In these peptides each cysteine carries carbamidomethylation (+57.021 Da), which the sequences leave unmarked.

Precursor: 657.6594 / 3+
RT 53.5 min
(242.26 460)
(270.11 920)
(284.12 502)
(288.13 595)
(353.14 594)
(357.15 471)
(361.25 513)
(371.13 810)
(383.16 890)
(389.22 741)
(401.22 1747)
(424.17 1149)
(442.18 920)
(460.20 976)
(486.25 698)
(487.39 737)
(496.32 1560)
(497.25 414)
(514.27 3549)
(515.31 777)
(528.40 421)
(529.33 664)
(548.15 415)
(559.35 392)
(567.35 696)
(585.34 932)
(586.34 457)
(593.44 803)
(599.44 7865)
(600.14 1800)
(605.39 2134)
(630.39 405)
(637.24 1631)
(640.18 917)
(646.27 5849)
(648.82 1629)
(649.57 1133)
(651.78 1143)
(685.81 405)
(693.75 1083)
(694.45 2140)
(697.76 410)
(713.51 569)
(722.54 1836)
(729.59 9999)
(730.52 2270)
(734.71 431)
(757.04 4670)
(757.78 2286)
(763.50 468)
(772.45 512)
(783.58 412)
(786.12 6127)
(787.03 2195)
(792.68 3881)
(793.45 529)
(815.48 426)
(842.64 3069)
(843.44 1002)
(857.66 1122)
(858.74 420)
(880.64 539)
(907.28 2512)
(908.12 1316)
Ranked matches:
- GTELLANEVASSMEQHVR	90%
Mods: none
Monoisotopic mass: 1969.9527 Da
Precursor error: +1.8 ppm
Explained intensity: 39%
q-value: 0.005
Ion assignments: 637.24 (y11++), 693.75 (y12++), 729.59 (y13++), 786.12 (y14++), 842.64 (y15++), 907.28 (y16++), 288.13 (b3), 401.22 (b4), 514.27 (b5), 585.34 (b6), 383.16 (b4-H2O), 496.32 (b5-H2O), 567.35 (b6-H2O), 270.11 (b3-H2O or y4++), 651.78 (precursor-H2O+++), 497.25 (b5-H2O isotope), 515.31 (b5 isotope), 586.34 (b6 isotope)

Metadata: Source species: Cutibacterium granulosum DSM 20700. The protein sample was treated with trypsin for digestion. Fragmentation: CID; instrument: Orbitrap Fusion Lumos. Fragment tolerance: 0.5 m/z.